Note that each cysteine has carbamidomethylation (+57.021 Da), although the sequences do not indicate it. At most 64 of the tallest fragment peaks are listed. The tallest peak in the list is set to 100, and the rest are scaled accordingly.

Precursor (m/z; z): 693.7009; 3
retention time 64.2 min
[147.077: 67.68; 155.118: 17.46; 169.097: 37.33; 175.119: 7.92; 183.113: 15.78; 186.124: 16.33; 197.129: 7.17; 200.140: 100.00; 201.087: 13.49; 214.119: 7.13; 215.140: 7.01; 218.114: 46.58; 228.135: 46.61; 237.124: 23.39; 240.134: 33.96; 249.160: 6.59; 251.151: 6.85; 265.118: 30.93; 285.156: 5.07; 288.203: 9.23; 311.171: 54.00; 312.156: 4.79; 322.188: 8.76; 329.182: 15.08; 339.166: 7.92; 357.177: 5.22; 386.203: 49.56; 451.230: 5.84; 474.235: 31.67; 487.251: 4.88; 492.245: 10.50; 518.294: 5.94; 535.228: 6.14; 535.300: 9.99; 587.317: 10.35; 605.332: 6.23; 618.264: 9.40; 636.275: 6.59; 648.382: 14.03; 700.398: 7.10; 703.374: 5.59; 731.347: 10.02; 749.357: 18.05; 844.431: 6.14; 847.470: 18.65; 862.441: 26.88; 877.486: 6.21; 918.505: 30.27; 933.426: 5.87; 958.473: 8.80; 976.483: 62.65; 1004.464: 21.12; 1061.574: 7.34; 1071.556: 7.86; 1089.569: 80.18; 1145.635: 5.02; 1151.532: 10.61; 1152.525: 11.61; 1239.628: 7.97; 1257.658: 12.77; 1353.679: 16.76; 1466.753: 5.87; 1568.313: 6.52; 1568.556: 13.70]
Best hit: NITYIPDGQHTLLNLPAAQ (99%)
Calculated monoisotopic mass: 2078.0797 Da | Error: +0.6 ppm | Matched intensity: 53% | Backbone bonds with an ion: 9 of 18 | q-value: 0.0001 | Source protein: Prohibitin (A0A5K4FC32) | Location: 256-274 | Protein's organism: Schistosoma mansoni | Precursor neutral mass: 2078.081 Da | Order taken from the database: N1-I2, P6-L12, N14-L15, P16-A17
Assigned peaks: a2 200.140, y1 147.077, b3-H2O 311.171, y4 386.203, b2 228.135, y2 218.114, internal PA 169.097, internal PAA 240.134, b4-H2O 474.235, internal TY 265.118, internal TY-CO 237.124, b12 1353.679, b3 329.182, y2-NH3 201.087, b4 492.245, b5-H2O 587.317, internal IT-H2O 197.129, internal IT 215.140, internal PDGQHT 636.275, b5 605.332, internal PDGQH 535.228, b13 1466.753, b3-NH3 312.156
Likely interfering peptide: NVAIHLPVDFVTADKFADDANTEIR (4+, m/z 693.61): y1 175.119, b2 214.119, b3 285.156, y2 288.203, y4 518.294, b5 535.300, b6 648.382, y6 703.374, y8 933.426, y9 1004.464, y10 1151.532

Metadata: Organism: Schistosoma mansoni. Sample conditions: material: esophageal fragment; time: adult, 45 days after mouse infection. Enzyme: trypsin.